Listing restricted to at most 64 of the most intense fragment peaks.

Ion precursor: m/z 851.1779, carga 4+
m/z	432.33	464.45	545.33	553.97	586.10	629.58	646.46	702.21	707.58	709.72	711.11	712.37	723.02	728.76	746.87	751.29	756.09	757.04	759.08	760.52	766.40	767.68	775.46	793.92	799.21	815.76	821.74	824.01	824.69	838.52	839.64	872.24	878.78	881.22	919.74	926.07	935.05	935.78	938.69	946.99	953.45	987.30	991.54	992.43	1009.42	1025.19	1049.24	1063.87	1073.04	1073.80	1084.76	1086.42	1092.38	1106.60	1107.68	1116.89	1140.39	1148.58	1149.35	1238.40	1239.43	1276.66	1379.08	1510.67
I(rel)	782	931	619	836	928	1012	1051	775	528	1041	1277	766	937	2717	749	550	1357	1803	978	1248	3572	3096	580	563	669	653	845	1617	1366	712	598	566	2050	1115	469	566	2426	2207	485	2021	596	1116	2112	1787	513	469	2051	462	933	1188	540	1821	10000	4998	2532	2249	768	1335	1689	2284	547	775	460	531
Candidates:
#1 KEADRVLDNESYLLNMPHGLPSFETIEAGR: very high, 99%
Modifications: none; Formula: C148H233N41O49S; Precursor mass error: +3.0 ppm; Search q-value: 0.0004
Fragment ions: 432.33 = y4, 464.45 = b8++, 545.33 = y5, 553.97 = y10++, 586.10 = b10++ or y16+++, 629.58 = b11++, 646.46 = y6, 707.58 = y13++, 709.72 = b18+++ or y19-H2O+++, 711.11 = b12++, 756.09 = y14++, 766.40 = b20+++, 767.68 = b13++, 775.46 = y7, 824.01 = b14++, 878.78 = y16++, 881.22 = b15++, 926.07 = y17-H2O++, 935.05 = y17++ or y25+++, 991.54 = y18++ or y9-H2O, 1009.42 = y9, 1049.24 = y28+++, 1073.04 = y19++, 1092.38 = b19++, 1106.60 = y10, 1107.68 = y10 13C, 1116.89 = y20++, 1148.58 = b20++, 1238.40 = y22++, 1276.66 = y12, 1510.67 = y14

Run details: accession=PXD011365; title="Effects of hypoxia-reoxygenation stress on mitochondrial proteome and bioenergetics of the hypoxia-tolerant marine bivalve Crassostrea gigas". The sample was taken from Magallana gigas. Sample details: material: gill mitochondria. Digestion was done with trypsin. Acquired with CID fragmentation. Low-resolution MS/MS; allow 0.5 m/z on fragment masses.